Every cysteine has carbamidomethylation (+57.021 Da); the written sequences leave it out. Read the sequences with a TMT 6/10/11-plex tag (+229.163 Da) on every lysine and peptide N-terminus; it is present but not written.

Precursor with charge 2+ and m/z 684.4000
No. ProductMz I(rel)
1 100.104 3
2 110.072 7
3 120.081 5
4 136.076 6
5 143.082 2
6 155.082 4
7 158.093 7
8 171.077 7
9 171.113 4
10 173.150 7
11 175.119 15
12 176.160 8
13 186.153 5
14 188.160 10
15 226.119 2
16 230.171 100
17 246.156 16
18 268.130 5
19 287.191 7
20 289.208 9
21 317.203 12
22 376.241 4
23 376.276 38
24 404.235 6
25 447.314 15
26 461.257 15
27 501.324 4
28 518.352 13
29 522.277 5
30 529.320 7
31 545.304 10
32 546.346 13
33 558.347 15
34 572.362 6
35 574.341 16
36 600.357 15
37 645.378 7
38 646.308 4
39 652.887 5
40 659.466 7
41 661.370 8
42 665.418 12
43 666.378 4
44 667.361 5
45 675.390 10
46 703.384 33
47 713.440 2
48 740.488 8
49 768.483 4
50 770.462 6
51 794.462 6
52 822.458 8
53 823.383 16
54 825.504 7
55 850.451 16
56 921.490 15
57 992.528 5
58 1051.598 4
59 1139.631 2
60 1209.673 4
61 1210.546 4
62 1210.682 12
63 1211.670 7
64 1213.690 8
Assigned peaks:
120.081  imm(F)
230.171  tag ion
289.208  a1
317.203  b1
376.241  a2
376.276  y1
404.235  b2
447.314  y2
461.257  b3
501.324  y3-NH3
518.352  y3
546.346  a4
574.341  b4
665.418  y4
675.390  p-H2O^2+
703.384  b5
794.462  y5
822.458  a6
850.451  b6
921.490  b7
992.528  b8
1051.598  y8
Sequence: SSGLEFAAK (firm, 99%)
Formula: C56[13C]8H104N12[15N]2O18
Calculated mass: 1366.7862 Da
Explained intensity: 55%
Species: Mus musculus
Order not fixed by the main ion series: none

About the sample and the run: The analysed material came from Mus musculus. Recorded for this sample: material: skeletal muscle. The proteins underwent trypsin digestion. The mass spectrometer was Q Exactive HF.